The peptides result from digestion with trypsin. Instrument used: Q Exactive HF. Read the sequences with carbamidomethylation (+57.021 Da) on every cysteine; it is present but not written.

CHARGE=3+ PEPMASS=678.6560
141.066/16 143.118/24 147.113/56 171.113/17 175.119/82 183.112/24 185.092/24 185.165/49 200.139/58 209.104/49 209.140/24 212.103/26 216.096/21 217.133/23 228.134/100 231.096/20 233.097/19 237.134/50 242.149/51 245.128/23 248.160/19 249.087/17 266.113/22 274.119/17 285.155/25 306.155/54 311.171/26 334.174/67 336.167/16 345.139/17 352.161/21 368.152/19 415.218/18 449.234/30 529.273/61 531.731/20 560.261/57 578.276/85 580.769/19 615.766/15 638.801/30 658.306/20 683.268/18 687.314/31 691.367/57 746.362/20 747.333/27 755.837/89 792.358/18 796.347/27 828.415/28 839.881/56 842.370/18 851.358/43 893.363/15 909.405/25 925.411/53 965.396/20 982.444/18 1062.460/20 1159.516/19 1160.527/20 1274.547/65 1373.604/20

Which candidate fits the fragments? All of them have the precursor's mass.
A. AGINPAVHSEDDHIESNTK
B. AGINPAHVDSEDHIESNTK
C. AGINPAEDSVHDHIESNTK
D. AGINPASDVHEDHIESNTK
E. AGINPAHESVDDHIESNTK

B, peptide AGINPAHVDSEDHIESNTK. Per candidate, the matched b and y ions number 10 for A, 13 for B, 9 for C, 9 for D and 11 for E.

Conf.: confident
Labelled peaks: 147.113 (y1), 248.160 (y2), 449.234 (y4), 578.276 (y5), 691.367 (y6), 828.415 (y7), 1159.516 (y10), 1274.547 (y11), 1373.604 (y12), 687.314 (y12(2+)), 755.837 (y13(2+)), 839.881 (y15(2+)), 242.149 (b3), 560.261 (y5-H2O), 747.333 (y13-NH3(2+)), 285.155 (int. GIN), 306.155 (int. PAH), 352.161 (int. HVD), 1160.527 (y10+i)